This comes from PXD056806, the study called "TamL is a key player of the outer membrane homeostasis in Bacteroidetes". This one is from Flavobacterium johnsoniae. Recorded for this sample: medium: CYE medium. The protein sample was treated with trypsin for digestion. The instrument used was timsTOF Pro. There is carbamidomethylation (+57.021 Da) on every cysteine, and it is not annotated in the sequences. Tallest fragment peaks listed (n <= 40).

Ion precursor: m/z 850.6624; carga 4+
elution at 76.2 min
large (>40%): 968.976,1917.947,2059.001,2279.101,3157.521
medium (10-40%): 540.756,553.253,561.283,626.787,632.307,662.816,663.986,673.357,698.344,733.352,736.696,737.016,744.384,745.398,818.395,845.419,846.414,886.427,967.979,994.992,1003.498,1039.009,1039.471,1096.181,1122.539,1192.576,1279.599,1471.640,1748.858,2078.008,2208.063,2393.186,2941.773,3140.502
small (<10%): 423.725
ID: LESDASNKYLAMAAWLDRNGYANTASYLYK [90%]
PTMs: none
Chemical formula: C152H227N39O48S
Calculated monoisotopic mass: 3398.6241 Da
Mass error: -1.1 ppm
Backbone bonds with an ion: 11 of 29
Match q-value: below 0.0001
Protein: Ferritin (SAMN05444388_109126, A0A1M5S586)
Residues: 25-54
Species: Flavobacterium johnsoniae
Measured neutral mass: 3398.620 Da
Explained peaks:
  673.357 y5
  744.384 y6
  818.395 y14^2
  1748.858 y15
  967.979 y16^2
  1003.498 y17^2
  1039.009 y18^2
  2208.063 y19
  736.696 y19^3
  2279.101 y20
  3157.521 y28
  1096.181 y29^3
  561.283 b10^2
  1192.576 b11
  733.352 b14^2
  1917.947 y16-NH3
  994.992 y17-NH3^2
  2059.001 y18-H2O
  3140.502 y28-NH3
  846.414 precursor-NH3^4